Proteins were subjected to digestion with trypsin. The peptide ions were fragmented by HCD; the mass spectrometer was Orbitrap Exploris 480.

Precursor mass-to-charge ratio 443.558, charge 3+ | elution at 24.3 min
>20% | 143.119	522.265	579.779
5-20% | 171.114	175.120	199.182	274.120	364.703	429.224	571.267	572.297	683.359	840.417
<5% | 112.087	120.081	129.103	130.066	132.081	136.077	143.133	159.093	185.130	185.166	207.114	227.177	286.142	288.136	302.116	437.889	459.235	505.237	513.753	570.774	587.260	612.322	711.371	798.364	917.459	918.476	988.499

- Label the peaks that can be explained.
  175.12: y1 +R
572.30: y4 +PNW
364.70: y5++ +R
429.22: y6++ +E
522.27: y7++ +W
579.78: y8++ +D
171.11: b2 +GI
286.14: b3 +D
711.37: y5-NH3
840.42: y6-NH3
513.75: y7-NH3++
570.77: y8-H2O++
571.27: y8-NH3++
143.12: a2
274.12: internal-DW-CO
302.12: internal-DW
587.26: internal-DWER
112.09: immonium R-NH3
159.09: immonium W

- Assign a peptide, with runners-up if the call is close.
  1) GIDWERPNWR (prob. 99%)
Further peaks fit a co-eluting peptide: IILASFASNVHR (3+), giving b2 227.18, y5 612.32, y6 683.36, y8 917.46, y9 988.50